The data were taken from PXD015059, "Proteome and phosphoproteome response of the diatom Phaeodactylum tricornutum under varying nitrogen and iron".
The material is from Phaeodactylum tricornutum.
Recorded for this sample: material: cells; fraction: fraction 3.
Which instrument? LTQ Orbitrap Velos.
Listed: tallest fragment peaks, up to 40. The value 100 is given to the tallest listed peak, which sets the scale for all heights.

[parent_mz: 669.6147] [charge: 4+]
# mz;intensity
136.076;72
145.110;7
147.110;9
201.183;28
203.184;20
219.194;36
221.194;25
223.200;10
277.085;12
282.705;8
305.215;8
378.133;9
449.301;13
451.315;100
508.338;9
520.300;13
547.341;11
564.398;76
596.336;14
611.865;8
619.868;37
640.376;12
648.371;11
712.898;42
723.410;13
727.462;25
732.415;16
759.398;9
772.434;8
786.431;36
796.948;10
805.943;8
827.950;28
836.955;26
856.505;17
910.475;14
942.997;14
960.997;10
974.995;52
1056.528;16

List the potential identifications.
[iTRAQ8plex]-SQTQGK[iTRAQ8plex]GEFTM[Oxidation]EYLK[iTRAQ8plex], very high, 99%

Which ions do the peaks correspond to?
| m/z | ion |
|---|---|
| 136.08 | imm(Y) |
| 277.09 | int(M[Oxidation]E) |
| 282.71 | y2++ |
| 305.22 | cleaved tag |
| 378.13 | int(TM[Oxidation]E) |
| 451.32 | y1 |
| 520.30 | b2 |
| 547.34 | int(GK[iTRAQ8plex]G) |
| 564.40 | y2 |
| 619.87 | b6++ |
| 648.37 | b7++ |
| 712.90 | b8++ |
| 727.46 | y3 |
| 786.43 | b9++ |
| 827.95 | b10-H2O++ |
| 836.96 | b10++ |
| 856.51 | y4 |
| 910.48 | b11++ |
| 975.00 | b12++ |
| 1056.53 | b13++ |

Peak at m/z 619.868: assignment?
The signal at m/z 619.868 corresponds to b6++, namely the first 6 residues (SQTQGK), charge 2+.

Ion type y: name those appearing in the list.
y1, y2, y3 and y4.

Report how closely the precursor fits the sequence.
With a calculated m/z of 669.6174, the error comes to -4.0 ppm.

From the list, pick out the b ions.
b2, b6, b7, b8, b9, b10, b11, b12 and b13.